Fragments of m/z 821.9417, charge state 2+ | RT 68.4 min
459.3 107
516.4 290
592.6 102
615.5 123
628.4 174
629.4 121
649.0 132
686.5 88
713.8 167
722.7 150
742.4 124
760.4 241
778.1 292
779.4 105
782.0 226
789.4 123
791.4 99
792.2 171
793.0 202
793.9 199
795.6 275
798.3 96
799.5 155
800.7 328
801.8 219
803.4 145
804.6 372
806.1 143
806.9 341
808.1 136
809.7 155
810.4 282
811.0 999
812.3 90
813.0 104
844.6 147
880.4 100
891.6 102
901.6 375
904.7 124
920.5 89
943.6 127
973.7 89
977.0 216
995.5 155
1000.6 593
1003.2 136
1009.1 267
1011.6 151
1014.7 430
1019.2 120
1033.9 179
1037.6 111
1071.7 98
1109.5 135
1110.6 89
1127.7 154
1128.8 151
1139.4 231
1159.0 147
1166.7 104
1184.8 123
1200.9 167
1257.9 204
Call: not identified

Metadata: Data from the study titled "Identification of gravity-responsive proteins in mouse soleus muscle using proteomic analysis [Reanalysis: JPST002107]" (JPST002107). The material is from Mus musculus. The sample: strain: C57BL/6J; material: soleus muscle; treatment: hypergravity. Digested with trypsin. MS used: LTQ Orbitrap Elite. Fragment masses are of low resolution, good to about 0.5 m/z.